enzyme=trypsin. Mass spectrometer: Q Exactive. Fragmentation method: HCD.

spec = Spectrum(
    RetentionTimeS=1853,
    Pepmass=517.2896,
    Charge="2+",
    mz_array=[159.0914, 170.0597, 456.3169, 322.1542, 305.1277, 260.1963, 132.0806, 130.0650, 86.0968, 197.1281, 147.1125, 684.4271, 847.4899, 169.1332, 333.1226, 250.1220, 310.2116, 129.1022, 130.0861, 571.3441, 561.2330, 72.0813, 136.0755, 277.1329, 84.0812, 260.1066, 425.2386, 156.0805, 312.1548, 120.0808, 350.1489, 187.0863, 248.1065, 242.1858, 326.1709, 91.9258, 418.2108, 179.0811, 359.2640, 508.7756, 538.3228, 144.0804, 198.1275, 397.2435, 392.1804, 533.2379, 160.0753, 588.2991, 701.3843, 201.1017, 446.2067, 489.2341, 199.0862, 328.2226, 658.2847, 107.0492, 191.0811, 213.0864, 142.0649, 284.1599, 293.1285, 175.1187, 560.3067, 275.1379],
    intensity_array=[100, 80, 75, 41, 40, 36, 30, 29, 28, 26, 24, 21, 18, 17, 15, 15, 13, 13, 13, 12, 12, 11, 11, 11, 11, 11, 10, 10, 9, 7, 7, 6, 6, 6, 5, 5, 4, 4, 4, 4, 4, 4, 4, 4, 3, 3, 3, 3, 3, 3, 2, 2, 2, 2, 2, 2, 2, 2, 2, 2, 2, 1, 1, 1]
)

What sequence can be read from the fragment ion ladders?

The precursor at m/z 517.2896, charge 2+, has a neutral mass of 1032.565 Da.

From the C-terminus, the y series, with water plus one proton (19.018) as its origin:
y1 147.1125: +128.0947 = K
y2 260.1963: +113.0838 = L/I
y3 359.2640: +99.0677 = V
y4 456.3169: +97.0529 = P
y5 571.3441: +115.0272 = D
y6 684.4271: +113.0830 = L/I
y7 847.4899: +163.0628 = Y
From the last y ion to the whole peptide (MH+): 186.08 = W

Result: WYLDPVLK, 1032.564 Da (calculated). The steps do not tell L from I, so the letters chosen there are not shown by the ladders.

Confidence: secure
Fragment ions:
159.0914,immonium W
456.3169,y(4)+
322.1542,a(2)+
260.1963,y(2)+
86.0968,immonium L/I
197.1281,internal PV
147.1125,y(1)+
684.4271,y(6)+
847.4899,y(7)+
169.1332,internal PV-CO
310.2116,internal PVL
129.1022,y(1)-H2O+
130.0861,y(1)-NH3+
571.3441,y(5)+
72.0813,immonium V
136.0755,immonium Y
84.0812,immonium K-NH3
425.2386,internal LDPV
312.1548,internal DPV
350.1489,b(2)+
242.1858,y(2)-H2O+
326.1709,internal LDP
359.2640,y(3)+
508.7756,prec-NH3++
392.1804,internal YLD
489.2341,internal YLDP
213.0864,internal DP